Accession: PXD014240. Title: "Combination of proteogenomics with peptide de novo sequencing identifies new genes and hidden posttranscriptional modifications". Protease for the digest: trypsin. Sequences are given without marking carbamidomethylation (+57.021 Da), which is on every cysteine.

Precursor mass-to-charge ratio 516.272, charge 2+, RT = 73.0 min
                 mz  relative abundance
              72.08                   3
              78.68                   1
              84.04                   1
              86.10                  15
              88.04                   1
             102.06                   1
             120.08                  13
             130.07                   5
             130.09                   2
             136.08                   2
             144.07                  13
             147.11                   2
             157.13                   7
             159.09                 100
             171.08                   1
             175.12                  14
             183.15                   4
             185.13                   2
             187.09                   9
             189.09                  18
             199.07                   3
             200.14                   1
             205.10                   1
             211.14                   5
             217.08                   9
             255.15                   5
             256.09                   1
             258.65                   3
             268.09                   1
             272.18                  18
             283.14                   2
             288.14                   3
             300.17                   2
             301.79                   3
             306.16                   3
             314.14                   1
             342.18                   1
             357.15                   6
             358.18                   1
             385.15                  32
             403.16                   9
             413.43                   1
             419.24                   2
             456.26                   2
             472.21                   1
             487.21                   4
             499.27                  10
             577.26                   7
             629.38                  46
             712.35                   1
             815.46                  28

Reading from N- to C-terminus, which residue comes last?
Arginine, R.

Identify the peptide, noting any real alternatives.
DTWLPLMR
Probability: 0.99

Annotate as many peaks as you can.
86.10 is imm L/I, 88.04 is a1, 159.09 is imm W, 175.12 is y1, 183.15 is LP-CO internal, 189.09 is a2, 199.07 is b2-H2O, 211.14 is LP internal, 217.08 is b2, 258.65 is y4++, 272.18 is WL-CO internal, 288.14 is TW internal, 300.17 is WL internal, 306.16 is y2, 342.18 is PLM internal, 385.15 is b3-H2O, 403.16 is b3, 419.24 is y3, 499.27 is y4-NH3, 629.38 is y5, 815.46 is y6